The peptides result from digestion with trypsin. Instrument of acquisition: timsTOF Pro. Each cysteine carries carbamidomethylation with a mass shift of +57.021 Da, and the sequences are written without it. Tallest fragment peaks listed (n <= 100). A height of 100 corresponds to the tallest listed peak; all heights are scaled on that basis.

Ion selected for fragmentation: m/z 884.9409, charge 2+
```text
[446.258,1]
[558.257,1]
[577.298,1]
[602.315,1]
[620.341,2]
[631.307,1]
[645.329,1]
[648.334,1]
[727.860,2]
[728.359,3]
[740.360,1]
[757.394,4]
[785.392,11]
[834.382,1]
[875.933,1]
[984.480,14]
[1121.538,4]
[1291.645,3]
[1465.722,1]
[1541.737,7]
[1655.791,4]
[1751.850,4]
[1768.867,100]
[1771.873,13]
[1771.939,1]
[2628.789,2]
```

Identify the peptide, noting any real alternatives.
LNSYGLHPFYMGLEK (confidence 99%)

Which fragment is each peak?
446.258 = y4+; 577.298 = y5+; 620.341 = a6+; 631.307 = b6-NH3+; 648.334 = b6+; 727.860 = y12++; 728.359 = y12++ M+1; 740.360 = y6+; 757.394 = a7+; 785.392 = b7+; 875.933 = p-H2O++; 984.480 = y8+; 1121.538 = y9+; 1291.645 = y11+; 1541.737 = y13+; 1655.791 = y14+; 1768.867 = p+

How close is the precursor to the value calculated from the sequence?
Referenced to the computed m/z of 884.9400, the error is +1.0 ppm.

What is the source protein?
alpha-glucosidase (LOC113068422, A0A6P6MKX0, Carassius auratus), residues 1121 to 1135 (shared; other genes: 11).

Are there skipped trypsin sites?
No missed sites.

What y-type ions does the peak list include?
y4, y5, y6, y8, y9, y11, y12, y13 and y14.